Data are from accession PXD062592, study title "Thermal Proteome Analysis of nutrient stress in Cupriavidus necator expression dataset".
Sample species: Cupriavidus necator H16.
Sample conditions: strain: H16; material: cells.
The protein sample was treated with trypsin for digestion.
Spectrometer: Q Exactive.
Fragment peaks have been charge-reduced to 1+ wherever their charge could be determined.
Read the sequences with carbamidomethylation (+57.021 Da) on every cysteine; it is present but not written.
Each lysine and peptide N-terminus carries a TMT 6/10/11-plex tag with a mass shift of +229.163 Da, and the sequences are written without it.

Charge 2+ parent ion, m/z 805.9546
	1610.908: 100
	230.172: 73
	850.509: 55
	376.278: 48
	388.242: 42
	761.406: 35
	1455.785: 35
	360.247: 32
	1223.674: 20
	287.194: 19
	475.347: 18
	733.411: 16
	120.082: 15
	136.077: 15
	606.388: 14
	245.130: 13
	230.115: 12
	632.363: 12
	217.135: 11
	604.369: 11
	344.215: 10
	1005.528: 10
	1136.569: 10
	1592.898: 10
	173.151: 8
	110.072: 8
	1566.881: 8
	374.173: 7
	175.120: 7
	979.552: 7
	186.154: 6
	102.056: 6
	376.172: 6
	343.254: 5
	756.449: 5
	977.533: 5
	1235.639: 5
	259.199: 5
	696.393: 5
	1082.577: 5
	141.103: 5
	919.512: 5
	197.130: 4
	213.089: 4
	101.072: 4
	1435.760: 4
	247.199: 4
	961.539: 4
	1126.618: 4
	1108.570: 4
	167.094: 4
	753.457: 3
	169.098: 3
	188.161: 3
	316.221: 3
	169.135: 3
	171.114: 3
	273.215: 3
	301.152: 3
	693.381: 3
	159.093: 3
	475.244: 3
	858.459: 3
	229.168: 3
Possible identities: {"GTPFEPFMVK": 0.99}
Modifications: only the fixed ones
Elemental formula: C71[13C]8H121N13[15N]2O18S
Precursor mass error: +0.2 ppm
Share of listed intensity explained: 75%
Cleavages seen: 9 of 9
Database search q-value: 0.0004
Source protein: Aerobic-type carbon monoxide dehydrogenase homolog, large subunit (coxL2, Q0KDS2)
Protein positions: 502-511
Protein's organism: Cupriavidus necator
Observed mass: 1609.895 Da
Residues whose order the peaks leave open: none
Assigned peaks: 376.278 [y1]; 475.347 [y2]; 606.388 [y3]; 753.457 [y4]; 850.509 [y5]; 979.552 [y6]; 1126.618 [y7]; 1223.674 [y8]; 287.194 [b1]; 388.242 [b2]; 632.363 [b4]; 761.406 [b5]; 858.459 [b6]; 1005.528 [b7]; 1136.569 [b8]; 1235.639 [b9]; 961.539 [y6-H2O]; 259.199 [a1]; 360.247 [a2]; 604.369 [a4]; 733.411 [a5]; 977.533 [a7]; 1108.570 [a8]; 1610.908 [parent]; 217.135 [int(PF-CO)]; 245.130 [int(PF)]; 374.173 [int(PFE)]; 376.172 [int(PFM)]; 102.056 [immonium E]; 120.082 [immonium F]; 230.172 [intact tag]